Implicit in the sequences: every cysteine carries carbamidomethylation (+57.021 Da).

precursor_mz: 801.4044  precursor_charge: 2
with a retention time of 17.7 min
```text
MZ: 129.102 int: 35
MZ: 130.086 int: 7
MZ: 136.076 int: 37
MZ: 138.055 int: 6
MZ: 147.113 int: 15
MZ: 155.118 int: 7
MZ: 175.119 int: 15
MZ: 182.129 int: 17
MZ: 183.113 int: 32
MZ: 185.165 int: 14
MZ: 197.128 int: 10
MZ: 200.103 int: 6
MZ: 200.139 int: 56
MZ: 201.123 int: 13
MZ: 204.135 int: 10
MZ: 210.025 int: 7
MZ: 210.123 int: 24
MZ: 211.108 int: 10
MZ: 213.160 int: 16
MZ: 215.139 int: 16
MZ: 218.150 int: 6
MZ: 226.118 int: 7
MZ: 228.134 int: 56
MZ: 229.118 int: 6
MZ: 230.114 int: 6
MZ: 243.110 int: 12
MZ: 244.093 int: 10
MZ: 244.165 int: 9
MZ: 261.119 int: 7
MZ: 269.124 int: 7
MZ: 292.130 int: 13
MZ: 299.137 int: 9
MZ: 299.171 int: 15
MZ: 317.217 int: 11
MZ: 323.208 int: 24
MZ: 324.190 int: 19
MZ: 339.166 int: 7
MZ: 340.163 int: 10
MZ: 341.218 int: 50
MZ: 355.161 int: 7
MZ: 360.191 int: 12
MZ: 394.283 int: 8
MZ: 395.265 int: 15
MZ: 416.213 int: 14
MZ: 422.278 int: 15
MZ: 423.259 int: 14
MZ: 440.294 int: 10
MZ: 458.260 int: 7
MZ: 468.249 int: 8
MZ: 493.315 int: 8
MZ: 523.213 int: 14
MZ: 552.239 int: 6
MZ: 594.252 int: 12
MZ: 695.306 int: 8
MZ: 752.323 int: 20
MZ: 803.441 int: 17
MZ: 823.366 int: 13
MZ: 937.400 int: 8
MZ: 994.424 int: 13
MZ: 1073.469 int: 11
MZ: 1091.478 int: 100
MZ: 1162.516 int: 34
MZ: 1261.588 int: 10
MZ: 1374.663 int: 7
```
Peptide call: QVLVAPGNAGTACSEK
ID confidence: 0.99
Modifications: only the fixed ones
Molecular formula: C66H112N20O24S
Calculated monoisotopic mass: 1600.7879 Da
Mass error: +4.0 ppm
Backbone bonds with an ion: 12 of 15
From protein: Trifunctional purine biosynthetic protein adenosine-3 (GART, P22102)
Precursor neutral mass: 1600.794 Da
Order taken from the database: Q1-V2, C13-E15
Matched peaks:
  129.10 y1-H2O
  130.09 y1-NH3
  147.11 y1
  185.17 internal-VL-CO
  200.14 a2
  210.12 b2-H2O
  211.11 b2-NH3
  213.16 internal-VL
  226.12 internal-APG
  228.13 b2
  230.11 internal-AGT
  243.11 internal-GNA
  269.12 internal-PGN
  323.21 b3-H2O
  324.19 b3-NH3
  340.16 internal-APGN
  341.22 b3
  422.28 b4-H2O
  423.26 b4-NH3
  440.29 b4
  493.32 b5-H2O
  523.21 y4
  594.25 y5
  695.31 y6
  752.32 y7
  823.37 y8
  937.40 y9
  994.42 y10
  1073.47 y11-H2O
  1091.48 y11
  1162.52 y12
  1261.59 y13
  1374.66 y14

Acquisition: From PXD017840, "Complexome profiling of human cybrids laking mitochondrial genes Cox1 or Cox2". The sample was obtained from Homo sapiens. The protease used was trypsin. Setup: Q Exactive, HCD.